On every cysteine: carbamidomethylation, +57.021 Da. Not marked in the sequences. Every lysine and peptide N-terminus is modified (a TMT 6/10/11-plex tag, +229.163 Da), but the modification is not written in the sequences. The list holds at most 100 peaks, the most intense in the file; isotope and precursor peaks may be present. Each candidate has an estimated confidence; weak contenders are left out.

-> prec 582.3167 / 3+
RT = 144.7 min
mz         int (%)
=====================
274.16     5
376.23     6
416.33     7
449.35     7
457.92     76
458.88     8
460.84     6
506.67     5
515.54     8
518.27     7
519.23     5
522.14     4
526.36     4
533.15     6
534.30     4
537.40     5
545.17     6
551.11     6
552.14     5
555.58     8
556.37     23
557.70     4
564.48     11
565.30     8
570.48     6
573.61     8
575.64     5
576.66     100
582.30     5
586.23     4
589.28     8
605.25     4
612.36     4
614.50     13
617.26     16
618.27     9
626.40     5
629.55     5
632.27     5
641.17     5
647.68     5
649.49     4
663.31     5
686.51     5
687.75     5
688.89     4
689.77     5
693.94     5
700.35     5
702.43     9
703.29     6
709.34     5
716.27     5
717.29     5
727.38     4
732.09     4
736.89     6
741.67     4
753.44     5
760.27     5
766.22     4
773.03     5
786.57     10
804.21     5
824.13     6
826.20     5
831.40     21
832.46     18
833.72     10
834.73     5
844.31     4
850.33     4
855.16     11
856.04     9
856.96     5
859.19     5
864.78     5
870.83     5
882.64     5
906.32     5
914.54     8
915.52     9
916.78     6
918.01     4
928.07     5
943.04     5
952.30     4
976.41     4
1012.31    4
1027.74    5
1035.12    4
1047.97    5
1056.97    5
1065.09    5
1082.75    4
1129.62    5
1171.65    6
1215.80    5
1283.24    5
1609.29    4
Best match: MIDLEPTVVDEVR
Confidence: 0.99
Alternatives: none
Cleavages seen: 6 of 12; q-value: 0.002; Species: Homo sapiens; Residues whose order the peaks leave open: M1-D3, P6-V8, D10-E11, V12-R13
Assignments: y2 274.16; y8++ 457.92; y4 518.27; p-H2O+++ 576.66; b3 589.28; b9++ 614.50; y5 617.26; b4 702.43; b5 831.40; y8 914.54

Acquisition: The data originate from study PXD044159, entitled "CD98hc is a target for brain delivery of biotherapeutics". Species: Homo sapiens. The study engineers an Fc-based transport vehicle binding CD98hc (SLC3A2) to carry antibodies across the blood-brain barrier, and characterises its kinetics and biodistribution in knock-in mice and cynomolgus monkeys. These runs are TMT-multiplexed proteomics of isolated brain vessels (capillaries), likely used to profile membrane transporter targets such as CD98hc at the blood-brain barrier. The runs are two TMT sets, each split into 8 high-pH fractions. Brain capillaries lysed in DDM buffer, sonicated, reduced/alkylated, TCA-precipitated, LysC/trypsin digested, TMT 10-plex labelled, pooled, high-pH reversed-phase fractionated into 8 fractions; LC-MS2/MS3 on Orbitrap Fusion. The digesting enzyme was trypsin. Setup: Orbitrap Fusion, CID. Fragments were measured at unit resolution, so match them within 0.5 m/z.